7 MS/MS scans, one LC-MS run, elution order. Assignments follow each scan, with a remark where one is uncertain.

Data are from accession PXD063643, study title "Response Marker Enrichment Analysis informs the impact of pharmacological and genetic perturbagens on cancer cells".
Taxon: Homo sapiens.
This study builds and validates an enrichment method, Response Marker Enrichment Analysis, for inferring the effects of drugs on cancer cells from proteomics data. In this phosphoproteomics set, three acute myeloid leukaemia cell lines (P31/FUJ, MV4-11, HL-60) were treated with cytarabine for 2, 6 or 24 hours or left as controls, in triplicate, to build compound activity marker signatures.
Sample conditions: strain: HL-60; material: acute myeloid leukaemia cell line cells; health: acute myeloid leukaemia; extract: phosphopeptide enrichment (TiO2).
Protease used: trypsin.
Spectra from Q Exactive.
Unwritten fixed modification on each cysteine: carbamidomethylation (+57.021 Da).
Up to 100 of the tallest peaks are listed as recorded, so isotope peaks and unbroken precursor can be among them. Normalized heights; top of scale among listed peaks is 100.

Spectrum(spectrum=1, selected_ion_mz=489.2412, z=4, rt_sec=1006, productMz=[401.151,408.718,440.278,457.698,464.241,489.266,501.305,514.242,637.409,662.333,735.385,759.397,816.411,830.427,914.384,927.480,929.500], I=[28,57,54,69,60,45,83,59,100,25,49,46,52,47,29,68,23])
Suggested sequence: IHRAS[Phospho]DPGLPAEEPKEK 0.90
Molecular formula: C81H133N24O30P
Theoretical neutral mass: 1952.9357 Da
Explained intensity: 63%
Backbone bonds with an ion: 5 of 16
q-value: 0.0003
Measured neutral mass: 1952.936 Da
Marked peaks: 457.698: b8 2+ | 464.241: y8 2+ | 501.305: y4 | 514.242: b9 2+ | 662.333: b6-H3PO4 | 759.397: y6 | 816.411: b8-H3PO4 | 830.427: y7 | 914.384: b8 | 927.480: y8 | 929.500: b9-H3PO4

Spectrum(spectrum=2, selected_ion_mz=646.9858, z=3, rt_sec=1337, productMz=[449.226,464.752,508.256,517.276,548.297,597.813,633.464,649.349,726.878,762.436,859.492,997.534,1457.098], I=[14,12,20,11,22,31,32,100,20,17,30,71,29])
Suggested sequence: LEKPETQSS[Phospho]PITVQSSK 0.65; or LEKPET[Phospho]QSSPITVQSSK 0.15; or LEKPETQS[Phospho]SPITVQSSK 0.10
These differ only in where the modification sits.
Measured neutral mass: 1937.936 Da
Marked peaks, taking the likeliest candidate: 464.752: y9-H3PO4 2+ | 548.297: y5 | 649.349: y6 | 762.436: y7 | 859.492: y8

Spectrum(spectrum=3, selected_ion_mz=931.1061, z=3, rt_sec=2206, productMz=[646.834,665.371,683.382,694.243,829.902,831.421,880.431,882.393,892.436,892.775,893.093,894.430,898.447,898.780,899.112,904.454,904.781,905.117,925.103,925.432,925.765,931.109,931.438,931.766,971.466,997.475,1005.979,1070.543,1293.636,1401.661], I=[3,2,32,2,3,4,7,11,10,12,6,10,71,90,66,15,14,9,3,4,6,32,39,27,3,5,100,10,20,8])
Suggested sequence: RALVEFESNPEETREPGS[Phospho]PPSVQR 0.60
Measured neutral mass: 2790.296 Da
Marked peaks: 646.834: y12-H3PO4 2+ | 665.371: y6-H2O | 683.382: y6 | 829.902: b14 2+ | 894.430: b15 2+ | 898.447: precursor-H3PO4 3+ | 898.780: precursor-H3PO4 3+ iso1 | 899.112: precursor-H3PO4 3+ iso2 | 925.103: precursor-H2O 3+ | 925.432: precursor-H2O 3+ iso1 | 925.765: precursor-H2O 3+ iso2 | 931.109: precursor 3+ | 931.438: precursor 3+ iso1 | 931.766: precursor 3+ iso2 | 971.466: b17 2+ | 1005.979: b18-H3PO4 2+ | 1401.661: b12

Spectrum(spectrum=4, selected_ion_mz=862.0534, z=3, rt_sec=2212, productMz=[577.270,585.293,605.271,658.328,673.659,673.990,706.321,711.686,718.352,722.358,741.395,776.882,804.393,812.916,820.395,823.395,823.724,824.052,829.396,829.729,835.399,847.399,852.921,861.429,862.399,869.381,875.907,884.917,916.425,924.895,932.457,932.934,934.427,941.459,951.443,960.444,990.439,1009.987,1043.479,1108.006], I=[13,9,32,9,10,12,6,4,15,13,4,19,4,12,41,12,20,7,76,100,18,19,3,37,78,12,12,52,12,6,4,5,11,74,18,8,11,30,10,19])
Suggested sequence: [Gln->pyro-Glu]-QQDLHLESPQRQPEYS[Phospho]PESPR 0.80; or [Gln->pyro-Glu]-QQDLHLESPQRQPEYSPES[Phospho]PR 0.15
These differ only in where the modification sits.
Measured neutral mass: 2583.138 Da
Marked peaks, taking the likeliest candidate: 577.270: a5 | 585.293: y5 | 605.271: b5 | 658.328: b11 2+ | 718.352: b6 | 722.358: b12 2+ | 776.882: y13-H3PO4 2+ | 820.395: y14-H3PO4 2+ | 829.396: precursor-H3PO4 3+ | 829.729: precursor-H3PO4 3+ iso1 | 835.399: b14 2+ | 847.399: b7 | 869.381: y14 2+ | 884.917: y15-H3PO4 2+ | 916.425: b8-H2O | 924.895: y15-H2O 2+ | 934.427: b8 | 941.459: y16-H3PO4 2+ | 951.443: b16-H3PO4 2+ | 990.439: y16 2+ | 1009.987: y17-H3PO4 2+ | 1043.479: y9-H3PO4 | 1108.006: b19-H3PO4 2+

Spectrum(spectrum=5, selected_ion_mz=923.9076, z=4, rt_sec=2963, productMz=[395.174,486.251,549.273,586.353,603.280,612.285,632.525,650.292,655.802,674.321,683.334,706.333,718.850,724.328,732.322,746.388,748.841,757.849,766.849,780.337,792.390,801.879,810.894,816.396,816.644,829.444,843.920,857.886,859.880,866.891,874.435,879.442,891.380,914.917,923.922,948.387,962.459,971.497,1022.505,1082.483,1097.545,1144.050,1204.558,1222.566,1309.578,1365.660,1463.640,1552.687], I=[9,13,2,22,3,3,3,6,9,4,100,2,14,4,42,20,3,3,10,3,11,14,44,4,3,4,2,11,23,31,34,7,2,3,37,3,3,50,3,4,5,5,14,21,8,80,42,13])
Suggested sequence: [Acetyl]-AEPSAATQSHSISSSSFGAEPSAPGGGGS[Phospho]PGACPALGTK 0.90
Molecular formula: C150H235N44O61PS
Theoretical neutral mass: 3691.6098 Da
Explained intensity: 73%
Backbone bonds with an ion: 8 of 38
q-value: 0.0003
Measured neutral mass: 3691.601 Da
Marked peaks: 486.251: y10 2+ | 549.273: y12-H3PO4 2+ | 586.353: y6 | 603.280: b12-NH3 2+ | 683.334: y16-H3PO4 2+ | 718.850: y17-H3PO4 2+ | 732.322: y16 2+ | 746.388: y7 | 780.337: b8-H2O | 810.894: y19-H3PO4 2+ | 859.880: y19 2+ | 874.435: y9 | 971.497: y10 | 1097.545: y12-H3PO4 | 1204.558: b12-H2O | 1222.566: b12 | 1309.578: b13 | 1365.660: y16-H3PO4 | 1463.640: y16 | 1552.687: b16-H2O

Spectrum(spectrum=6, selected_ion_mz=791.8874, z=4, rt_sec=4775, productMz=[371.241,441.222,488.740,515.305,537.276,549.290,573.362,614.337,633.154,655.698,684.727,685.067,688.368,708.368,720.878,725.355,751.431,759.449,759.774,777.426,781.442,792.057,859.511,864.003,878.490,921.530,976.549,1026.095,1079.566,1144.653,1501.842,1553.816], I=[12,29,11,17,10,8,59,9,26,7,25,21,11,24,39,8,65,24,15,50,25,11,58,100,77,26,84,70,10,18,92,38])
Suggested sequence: VLGDHLLLDPTHELPPYT[Phospho]PPPMLS[Phospho]PVR 0.55
Measured neutral mass: 3163.520 Da
Marked peaks: 371.241: y3 | 488.740: y8 2+ | 720.878: b13 2+ | 777.426: b14 2+ | 781.442: y7-H3PO4 | 878.490: y8-H3PO4 | 976.549: b9 | 1553.816: b14

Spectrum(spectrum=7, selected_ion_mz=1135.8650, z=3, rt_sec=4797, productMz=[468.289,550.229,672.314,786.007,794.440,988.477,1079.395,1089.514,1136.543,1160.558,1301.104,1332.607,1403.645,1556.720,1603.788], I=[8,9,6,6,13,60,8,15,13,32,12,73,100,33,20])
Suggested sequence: LTPRPS[Phospho]PSPMIESTPMSIAGDATPLLDEMDR 0.35; or LTPRPSPS[Phospho]PMIESTPMSIAGDATPLLDEMDR 0.30; or LTPRPSPSPMIEST[Phospho]PMSIAGDATPLLDEMDR 0.10; or LT[Phospho]PRPSPSPMIESTPMSIAGDATPLLDEMDR 0.05
These differ only in where the modification sits.
Measured neutral mass: 3404.573 Da
Marked peaks, taking the likeliest candidate: 468.289: b4 | 550.229: y4 | 988.477: y8 | 1089.514: y9 | 1160.558: y10 | 1332.607: y12 | 1403.645: y13 | 1556.720: b14-H2O